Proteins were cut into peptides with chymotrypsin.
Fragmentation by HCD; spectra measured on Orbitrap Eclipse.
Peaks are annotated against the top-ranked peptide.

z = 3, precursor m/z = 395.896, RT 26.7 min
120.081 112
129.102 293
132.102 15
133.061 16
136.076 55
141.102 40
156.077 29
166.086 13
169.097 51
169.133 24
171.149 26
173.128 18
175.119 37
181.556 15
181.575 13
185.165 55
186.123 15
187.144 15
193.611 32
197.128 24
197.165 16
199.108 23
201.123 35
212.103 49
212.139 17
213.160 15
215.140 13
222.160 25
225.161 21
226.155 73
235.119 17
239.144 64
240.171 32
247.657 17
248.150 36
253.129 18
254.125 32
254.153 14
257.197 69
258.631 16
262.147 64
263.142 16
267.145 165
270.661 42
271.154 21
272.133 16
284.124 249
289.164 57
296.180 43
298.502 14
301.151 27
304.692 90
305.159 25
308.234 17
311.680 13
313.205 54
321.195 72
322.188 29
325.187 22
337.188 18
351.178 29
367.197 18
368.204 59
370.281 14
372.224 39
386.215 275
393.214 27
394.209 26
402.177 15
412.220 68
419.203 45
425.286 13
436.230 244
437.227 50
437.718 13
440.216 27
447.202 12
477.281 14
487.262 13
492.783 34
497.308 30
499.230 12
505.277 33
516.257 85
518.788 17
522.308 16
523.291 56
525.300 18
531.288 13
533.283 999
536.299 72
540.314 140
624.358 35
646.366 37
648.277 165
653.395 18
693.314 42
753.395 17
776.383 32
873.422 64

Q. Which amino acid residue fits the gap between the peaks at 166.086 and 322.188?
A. Measured gap 156.102 versus residue mass 156.101: a match to arginine (R).

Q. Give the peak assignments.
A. 166.086 is y1 +F | 322.188 is y2 +R | 436.230 is y3 +N | 533.283 is y4 +P | 267.145 is y4²⁺ | 646.366 is y5 +I | 257.197 is b2 +KK | 129.102 is b2²⁺ | 425.286 is b4 +PA | 540.314 is b5 +D | 270.661 is b5²⁺ | 653.395 is b6 +I | 305.159 is y2-NH3 | 419.203 is y3-NH3 | 516.257 is y4-NH3 | 258.631 is y4-NH3²⁺ | 240.171 is b2-NH3 | 522.308 is b5-H2O | 523.291 is b5-NH3 | 262.147 is b5-NH3²⁺ | 141.102 is internal-PA-CO | 169.097 is internal-PA | 212.103 is internal-PN | 226.155 is internal-KP | 271.154 is internal-NR | 284.124 is internal-PAD | 325.187 is internal-IPN | 368.204 is internal-PNR | 412.220 is internal-KPAD | 440.216 is internal-DIPN | 120.081 is imm. F

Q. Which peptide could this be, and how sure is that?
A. KKPADIPNRF [0.99]

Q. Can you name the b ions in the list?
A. b2, b4, b5 and b6.